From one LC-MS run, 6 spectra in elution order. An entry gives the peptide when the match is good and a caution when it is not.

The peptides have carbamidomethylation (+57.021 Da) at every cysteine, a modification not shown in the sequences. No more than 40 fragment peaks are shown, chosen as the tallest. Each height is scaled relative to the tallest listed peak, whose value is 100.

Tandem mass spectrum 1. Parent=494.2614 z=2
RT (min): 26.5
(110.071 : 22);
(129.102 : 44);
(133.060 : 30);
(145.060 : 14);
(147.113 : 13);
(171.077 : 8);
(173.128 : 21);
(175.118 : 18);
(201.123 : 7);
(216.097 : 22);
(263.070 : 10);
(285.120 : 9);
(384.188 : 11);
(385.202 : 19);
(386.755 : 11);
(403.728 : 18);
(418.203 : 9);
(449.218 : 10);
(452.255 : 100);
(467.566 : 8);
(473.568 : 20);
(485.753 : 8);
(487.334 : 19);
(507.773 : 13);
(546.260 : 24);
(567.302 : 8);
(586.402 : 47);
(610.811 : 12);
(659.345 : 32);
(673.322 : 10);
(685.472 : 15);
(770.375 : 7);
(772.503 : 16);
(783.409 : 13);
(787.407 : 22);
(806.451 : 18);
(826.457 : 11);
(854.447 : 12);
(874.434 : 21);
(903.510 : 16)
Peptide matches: {"LSQLQENR": "99%"}
Modifications: none
Fragment ions: 659.345 is y5+ | 546.260 is y4+ | 787.407 is y6+ | 874.434 is y7+ | 173.128 is a2+ | 385.202 is y6-H2O++ | 175.118 is y1+ | 418.203 is y3+ | 485.753 is precursor-NH3++ | 770.375 is y6-NH3+ | 201.123 is b2+
Likely also present: SGASVVAIRK [z=2] - 145.060 is b2+ | 147.113 is y1+ | 216.097 is b3+ | 487.334 is y4+ | 586.402 is y5+ | 685.472 is y6+ | 772.503 is y7+

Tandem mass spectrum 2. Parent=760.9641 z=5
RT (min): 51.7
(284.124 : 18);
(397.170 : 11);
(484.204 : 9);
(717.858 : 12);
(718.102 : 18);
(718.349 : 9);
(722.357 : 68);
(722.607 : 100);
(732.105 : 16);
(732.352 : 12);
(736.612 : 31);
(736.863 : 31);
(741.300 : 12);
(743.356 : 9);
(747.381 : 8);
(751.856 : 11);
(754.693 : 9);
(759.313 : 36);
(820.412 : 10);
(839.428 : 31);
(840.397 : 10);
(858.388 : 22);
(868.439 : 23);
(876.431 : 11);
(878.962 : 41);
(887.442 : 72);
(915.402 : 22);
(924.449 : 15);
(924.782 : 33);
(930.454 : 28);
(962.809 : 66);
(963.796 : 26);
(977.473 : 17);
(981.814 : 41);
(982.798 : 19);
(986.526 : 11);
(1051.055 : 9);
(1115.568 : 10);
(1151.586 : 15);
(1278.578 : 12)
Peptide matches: {"EPTSSEQVGPEGSGSAAEESKPILTEEERQEQTKR": "90%"}
Modifications: none
Fragment ions: 887.442 is y24+++ | 962.809 is y26+++ | 981.814 is y27+++ | 878.962 is y14++ | 759.313 is b7+ | 839.428 is y22+++ | 930.454 is y25+++ | 868.439 is y23+++ | 858.388 is b8+ | 915.402 is b9+ | 284.124 is internal GPE | 741.300 is b7-H2O+ | 397.170 is b4-H2O+ | 986.526 is y16++ | 820.412 is y21+++ | 1115.568 is y18++ | 1051.055 is y17++ | 484.204 is b5-H2O+

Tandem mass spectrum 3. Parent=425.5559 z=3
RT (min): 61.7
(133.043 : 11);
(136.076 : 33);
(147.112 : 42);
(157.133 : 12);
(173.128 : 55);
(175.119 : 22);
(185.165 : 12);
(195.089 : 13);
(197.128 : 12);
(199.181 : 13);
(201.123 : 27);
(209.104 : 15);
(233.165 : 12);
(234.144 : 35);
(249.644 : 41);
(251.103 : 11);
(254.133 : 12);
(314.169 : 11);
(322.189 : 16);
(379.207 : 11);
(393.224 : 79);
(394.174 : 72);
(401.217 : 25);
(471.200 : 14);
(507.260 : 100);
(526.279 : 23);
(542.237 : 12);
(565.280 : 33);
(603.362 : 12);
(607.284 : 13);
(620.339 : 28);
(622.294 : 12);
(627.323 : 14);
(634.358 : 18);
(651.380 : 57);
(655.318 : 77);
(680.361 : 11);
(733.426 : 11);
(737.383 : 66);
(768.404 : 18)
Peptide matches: {"LAHGFEILCSK": "99%"}
Modifications: only the fixed ones
Fragment ions: 507.260 is y4+ | 655.318 is b6+ | 394.174 is y3+ | 147.112 is y1+ | 234.144 is y2+ | 620.339 is y5+ | 526.279 is b5+ | 768.404 is b7+ | 322.189 is b3+ | 209.104 is internal AH | 627.323 is a6+ | 471.200 is internal HGFE | 195.089 is internal HG | 157.133 is a2+ | 254.133 is y4++ | 379.207 is b4+ | 133.043 is immonium C(cam)

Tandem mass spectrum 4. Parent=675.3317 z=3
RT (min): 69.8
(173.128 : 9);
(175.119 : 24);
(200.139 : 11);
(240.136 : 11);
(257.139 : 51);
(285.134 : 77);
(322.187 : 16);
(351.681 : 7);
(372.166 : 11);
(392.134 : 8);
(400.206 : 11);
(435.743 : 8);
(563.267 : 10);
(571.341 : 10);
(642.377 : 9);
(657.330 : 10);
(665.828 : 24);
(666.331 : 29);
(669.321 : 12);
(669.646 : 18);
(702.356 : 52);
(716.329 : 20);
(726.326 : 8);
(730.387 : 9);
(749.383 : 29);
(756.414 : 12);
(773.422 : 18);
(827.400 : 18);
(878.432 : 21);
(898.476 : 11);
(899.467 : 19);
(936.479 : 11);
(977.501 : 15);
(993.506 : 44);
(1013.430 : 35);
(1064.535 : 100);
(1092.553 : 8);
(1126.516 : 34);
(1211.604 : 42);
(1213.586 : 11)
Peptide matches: {"AGSKPFNPVLGETYECVR": "90%"}
Modifications: only the fixed ones
Fragment ions: 702.356 is b7+ | 1013.430 is y8+ | 1126.516 is y9+ | 175.119 is y1+ | 400.206 is b8++ | 898.476 is b9+ | 726.326 is y5+ | 351.681 is b7++
Likely also present: HFSVEGQLEFR [z=2] - 285.134 is b2+ | 322.187 is y2+ | 372.166 is b3+ | 878.432 is y7+ | 977.501 is y8+ | 1064.535 is y9+ | 1211.604 is y10+

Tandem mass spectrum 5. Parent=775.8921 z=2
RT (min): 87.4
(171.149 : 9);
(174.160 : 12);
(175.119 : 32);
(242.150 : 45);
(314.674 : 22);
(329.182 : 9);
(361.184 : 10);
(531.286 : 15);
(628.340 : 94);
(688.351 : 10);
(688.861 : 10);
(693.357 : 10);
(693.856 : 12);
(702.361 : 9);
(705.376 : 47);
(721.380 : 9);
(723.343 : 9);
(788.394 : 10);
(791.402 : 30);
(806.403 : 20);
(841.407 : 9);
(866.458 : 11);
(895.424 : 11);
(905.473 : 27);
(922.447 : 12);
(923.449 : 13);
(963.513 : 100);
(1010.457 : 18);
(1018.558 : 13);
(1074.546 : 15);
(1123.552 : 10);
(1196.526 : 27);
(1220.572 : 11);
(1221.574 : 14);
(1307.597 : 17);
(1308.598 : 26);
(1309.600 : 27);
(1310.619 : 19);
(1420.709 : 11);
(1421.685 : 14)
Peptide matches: {"ASIGMQPPSLFSSTK": "60%"}
Fragment ions: 963.513 is y9+ | 1074.546 is y10-NH3+ | 866.458 is y8+ | 688.351 is y13-NH3++ | 329.182 is b4+

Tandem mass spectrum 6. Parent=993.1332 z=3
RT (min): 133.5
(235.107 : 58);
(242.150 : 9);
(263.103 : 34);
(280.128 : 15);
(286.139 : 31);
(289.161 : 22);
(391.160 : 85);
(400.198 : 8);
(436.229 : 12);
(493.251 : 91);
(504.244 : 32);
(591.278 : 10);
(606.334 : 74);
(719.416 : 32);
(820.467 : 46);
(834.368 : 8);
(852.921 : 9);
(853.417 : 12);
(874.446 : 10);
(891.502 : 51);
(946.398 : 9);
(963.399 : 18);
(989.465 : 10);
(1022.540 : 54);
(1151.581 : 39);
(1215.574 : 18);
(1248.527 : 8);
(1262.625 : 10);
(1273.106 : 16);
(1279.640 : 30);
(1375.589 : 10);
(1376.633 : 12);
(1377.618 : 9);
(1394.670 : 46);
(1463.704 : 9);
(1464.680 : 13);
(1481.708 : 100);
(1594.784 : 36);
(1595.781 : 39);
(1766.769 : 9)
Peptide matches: {"GLDFPAVNWVLQFDCPEDANTYIHR": "90%"}
Modifications: only the fixed ones
Fragment ions: 286.139 is b3+ | 1215.574 is y10+ | 1273.106 is y21++ | 1375.589 is y11+ | 874.446 is y7+ | 989.465 is y8+

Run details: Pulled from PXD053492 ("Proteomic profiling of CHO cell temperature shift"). The specimen is from Cricetulus griseus. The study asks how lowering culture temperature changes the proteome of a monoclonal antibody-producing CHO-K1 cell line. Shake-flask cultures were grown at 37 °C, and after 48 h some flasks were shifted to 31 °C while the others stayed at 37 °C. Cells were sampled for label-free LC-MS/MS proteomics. Experimental condition: strain: CHO-K1 (monoclonal antibody producing); material: cells; medium: SFM-II; treatment: 37 °C (no shift). The proteins were cleaved with trypsin. Which instrument and fragmentation? Orbitrap Eclipse and HCD.